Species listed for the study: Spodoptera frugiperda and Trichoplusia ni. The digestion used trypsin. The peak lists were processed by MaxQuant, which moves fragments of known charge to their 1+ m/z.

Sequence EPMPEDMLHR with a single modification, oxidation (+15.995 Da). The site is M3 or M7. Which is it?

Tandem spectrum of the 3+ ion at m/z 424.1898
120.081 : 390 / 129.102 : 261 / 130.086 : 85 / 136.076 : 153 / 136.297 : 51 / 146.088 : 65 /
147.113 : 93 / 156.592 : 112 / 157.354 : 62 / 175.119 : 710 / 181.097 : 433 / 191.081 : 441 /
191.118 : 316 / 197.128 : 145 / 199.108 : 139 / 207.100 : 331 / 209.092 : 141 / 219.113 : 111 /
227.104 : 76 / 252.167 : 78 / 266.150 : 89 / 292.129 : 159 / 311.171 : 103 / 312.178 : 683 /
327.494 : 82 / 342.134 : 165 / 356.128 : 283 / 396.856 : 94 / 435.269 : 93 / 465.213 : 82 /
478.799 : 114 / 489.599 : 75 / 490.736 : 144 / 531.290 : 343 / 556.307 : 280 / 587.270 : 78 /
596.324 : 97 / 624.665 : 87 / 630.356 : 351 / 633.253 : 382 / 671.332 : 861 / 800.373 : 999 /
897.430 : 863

Position of the modification: M3. Written out: EPM(+15.99)PEDMLHR. What is seen for y5+ at 671.332, y6+ at 800.373 and y7+ at 897.430 fits M3 and does not fit M7.

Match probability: 0.99
Assigned peaks: y6+ 800.37; y7+ 897.43; y5+ 671.33; y1+ 175.12; y2+ 312.18; b3-H2O+ 356.13; y4+ 556.31; PED internal 342.13; b2-H2O+ 209.09; a2+ 199.11; y2++ 156.59; b2+ 227.10